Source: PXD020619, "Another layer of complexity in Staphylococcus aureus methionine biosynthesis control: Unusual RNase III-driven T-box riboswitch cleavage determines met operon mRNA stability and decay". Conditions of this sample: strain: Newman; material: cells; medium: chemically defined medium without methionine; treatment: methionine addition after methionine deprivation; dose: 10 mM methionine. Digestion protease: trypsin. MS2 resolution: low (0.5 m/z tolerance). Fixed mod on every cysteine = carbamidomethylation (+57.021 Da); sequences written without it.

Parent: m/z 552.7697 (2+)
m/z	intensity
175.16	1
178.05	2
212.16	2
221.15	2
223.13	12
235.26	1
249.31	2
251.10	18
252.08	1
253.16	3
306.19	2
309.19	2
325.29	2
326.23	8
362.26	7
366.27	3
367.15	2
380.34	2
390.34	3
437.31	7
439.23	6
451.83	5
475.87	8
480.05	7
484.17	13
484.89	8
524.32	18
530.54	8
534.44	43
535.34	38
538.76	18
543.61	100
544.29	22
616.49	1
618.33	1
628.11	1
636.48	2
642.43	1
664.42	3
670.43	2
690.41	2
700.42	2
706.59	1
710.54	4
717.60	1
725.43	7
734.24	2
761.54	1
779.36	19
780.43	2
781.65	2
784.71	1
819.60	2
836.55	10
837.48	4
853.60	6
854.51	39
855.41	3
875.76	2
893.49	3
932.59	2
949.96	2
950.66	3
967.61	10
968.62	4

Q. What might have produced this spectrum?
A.
1) HIEFHDNGK(+8) [0.99]

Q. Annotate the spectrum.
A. 223.13 a2; 251.10 b2; 326.23 y3; 362.26 b3-18; 484.17 y8^2; 543.61 p-18^2; 636.48 a5; 664.42 b5; 725.43 y6; 779.36 b6; 780.43 b6 isotope; 836.55 y7-18; 854.51 y7; 855.41 y7 isotope; 893.49 b7; 967.61 y8; 968.62 y8 isotope

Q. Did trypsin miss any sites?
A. No missed sites.